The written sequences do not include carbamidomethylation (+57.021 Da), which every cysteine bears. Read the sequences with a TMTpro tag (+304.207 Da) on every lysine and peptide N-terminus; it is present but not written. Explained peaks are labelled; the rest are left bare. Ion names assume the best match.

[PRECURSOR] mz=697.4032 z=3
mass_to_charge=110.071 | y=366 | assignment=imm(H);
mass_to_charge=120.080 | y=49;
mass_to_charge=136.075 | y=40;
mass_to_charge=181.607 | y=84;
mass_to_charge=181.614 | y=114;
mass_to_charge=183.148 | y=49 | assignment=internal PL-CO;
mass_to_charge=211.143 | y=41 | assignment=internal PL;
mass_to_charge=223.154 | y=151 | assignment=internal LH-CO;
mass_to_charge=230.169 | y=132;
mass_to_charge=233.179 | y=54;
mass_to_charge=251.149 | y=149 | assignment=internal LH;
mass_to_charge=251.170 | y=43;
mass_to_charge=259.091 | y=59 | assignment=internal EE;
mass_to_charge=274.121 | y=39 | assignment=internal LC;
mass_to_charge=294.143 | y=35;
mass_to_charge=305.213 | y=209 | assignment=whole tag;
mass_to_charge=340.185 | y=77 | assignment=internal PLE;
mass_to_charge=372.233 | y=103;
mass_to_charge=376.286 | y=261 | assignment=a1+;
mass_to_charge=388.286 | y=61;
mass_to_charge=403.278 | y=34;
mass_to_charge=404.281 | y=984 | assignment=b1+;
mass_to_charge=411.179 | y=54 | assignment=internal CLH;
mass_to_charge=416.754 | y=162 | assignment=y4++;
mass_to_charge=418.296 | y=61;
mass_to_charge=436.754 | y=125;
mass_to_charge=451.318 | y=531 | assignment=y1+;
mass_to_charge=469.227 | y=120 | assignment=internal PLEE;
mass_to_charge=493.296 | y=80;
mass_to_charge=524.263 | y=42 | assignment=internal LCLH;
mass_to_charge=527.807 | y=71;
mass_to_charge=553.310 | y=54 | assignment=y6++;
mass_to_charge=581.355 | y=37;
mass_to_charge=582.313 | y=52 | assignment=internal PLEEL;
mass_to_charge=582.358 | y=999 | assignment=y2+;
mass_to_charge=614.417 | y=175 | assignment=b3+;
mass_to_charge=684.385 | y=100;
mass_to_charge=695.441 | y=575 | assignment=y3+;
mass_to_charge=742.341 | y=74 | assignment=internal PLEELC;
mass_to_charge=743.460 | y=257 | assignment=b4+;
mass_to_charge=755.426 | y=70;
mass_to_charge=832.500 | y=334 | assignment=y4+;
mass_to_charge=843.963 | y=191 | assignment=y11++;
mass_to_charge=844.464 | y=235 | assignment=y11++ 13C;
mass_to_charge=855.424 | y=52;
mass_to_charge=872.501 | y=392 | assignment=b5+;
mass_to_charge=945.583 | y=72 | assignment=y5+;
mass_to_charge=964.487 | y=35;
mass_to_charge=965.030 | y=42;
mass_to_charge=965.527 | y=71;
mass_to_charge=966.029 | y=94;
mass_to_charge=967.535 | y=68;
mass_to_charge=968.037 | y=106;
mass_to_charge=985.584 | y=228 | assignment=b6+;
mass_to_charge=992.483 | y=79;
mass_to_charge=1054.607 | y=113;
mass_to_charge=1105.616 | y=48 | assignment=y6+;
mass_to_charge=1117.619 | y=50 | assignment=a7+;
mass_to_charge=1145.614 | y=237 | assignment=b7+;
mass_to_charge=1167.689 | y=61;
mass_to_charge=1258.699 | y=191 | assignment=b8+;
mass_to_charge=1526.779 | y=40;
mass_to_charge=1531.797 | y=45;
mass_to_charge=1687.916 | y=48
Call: VPLEELCLHIMK, 99%
Mods: only the fixed ones; Theoretical neutral mass: 2089.1925 Da; Mass error: -2.3 ppm; Share of listed intensity explained: 78%; Backbone bonds with an ion: 10 of 11; Order not fixed by the main ion series: P2-L3

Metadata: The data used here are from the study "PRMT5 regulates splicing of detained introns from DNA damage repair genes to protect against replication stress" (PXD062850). The specimen is from Homo sapiens. The sample: material: Merkel cell carcinoma cells. Enzyme used for proteolysis: trypsin. Tandem mass spectra were obtained on Orbitrap Eclipse by means of HCD fragmentation.